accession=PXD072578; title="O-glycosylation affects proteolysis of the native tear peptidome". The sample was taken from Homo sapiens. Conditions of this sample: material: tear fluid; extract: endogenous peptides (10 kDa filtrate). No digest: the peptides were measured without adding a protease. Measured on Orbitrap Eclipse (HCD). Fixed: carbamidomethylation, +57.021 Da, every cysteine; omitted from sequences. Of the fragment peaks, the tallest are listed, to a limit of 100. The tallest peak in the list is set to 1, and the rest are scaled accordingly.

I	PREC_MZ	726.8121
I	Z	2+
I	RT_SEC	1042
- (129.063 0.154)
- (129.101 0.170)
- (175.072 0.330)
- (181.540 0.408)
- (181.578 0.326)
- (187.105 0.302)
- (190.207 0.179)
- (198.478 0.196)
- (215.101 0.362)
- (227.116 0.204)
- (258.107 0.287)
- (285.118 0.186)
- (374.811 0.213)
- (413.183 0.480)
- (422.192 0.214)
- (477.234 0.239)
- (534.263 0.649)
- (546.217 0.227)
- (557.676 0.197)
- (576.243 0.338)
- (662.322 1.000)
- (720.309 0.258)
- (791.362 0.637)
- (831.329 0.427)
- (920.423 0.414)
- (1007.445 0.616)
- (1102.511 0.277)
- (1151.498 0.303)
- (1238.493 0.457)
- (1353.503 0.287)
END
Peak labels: y5 (477.234); y6 (534.263); y7 (662.322); y8 (791.362); y9 (920.423); y10 (1007.445); y12 (1151.498); y12^2 (576.243); b2 (215.101); a2 (187.105); int. SS (175.072); int. EQ (258.107)
Best hit: VDSGSSEEQGGSSRA
Probability correct: 99%
Modified residues: none | Precursor error: -1.9 ppm | Intensity explained: 53% | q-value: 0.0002 | Protein: Polymeric immunoglobulin receptor (PIGR, P01833) | Residues: 625-639 | Protein's organism: Homo sapiens | Neutral mass: 1451.610 Da | Order not fixed by the main ion series: V1-D2, G4-S5, G11-A15